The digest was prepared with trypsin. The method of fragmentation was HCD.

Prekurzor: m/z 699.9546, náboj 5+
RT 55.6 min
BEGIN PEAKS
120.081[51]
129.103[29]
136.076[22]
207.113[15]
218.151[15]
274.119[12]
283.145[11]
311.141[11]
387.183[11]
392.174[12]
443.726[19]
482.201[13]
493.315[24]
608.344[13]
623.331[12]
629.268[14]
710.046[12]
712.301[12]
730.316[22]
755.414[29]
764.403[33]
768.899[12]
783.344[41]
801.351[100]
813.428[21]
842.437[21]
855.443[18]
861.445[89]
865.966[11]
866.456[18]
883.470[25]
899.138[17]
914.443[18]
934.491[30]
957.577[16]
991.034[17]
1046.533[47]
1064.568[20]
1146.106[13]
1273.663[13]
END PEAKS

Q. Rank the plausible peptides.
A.
1. SQEHFTALGSFYFLHESLKNIYQFDFKAK - 0.99

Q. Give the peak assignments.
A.
- imm(F), 120.081
- y1-H2O, 129.103
- imm(Y), 136.076
- y2, 218.151
- internal FY-CO, 283.145
- internal FY, 311.141
- b7-H2O++, 392.174
- b4, 482.201
- y4, 493.315
- y5, 608.344
- y15+++, 623.331
- b5, 629.268
- y17+++, 710.046
- b6-H2O, 712.301
- b6, 730.316
- y6, 755.414
- y18+++, 764.403
- b7-H2O, 783.344
- b7, 801.351
- y19+++, 813.428
- y20+++, 842.437
- y21+++, 861.445
- y14++, 865.966
- y7, 883.470
- y22+++, 899.138
- b8, 914.443
- y15++, 934.491
- y16++, 991.034
- y8, 1046.533
- y17++, 1064.568
- y18++, 1146.106
- y10, 1273.663

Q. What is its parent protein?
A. Inositol polyphosphate-5-phosphatase A (INPP5A, Q14642), residues 97 to 125.

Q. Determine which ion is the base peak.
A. At m/z 801.351 the ion is b7, which denotes the first 7 residues (SQEHFTA), charge 1+.

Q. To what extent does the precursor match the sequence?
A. That is an error of +1.9 ppm, since the calculated m/z is 699.9533.

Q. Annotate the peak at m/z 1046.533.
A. The peak at m/z 1046.533 is assigned to y8, which represents the last 8 residues (YQFDFKAK), charge 1+.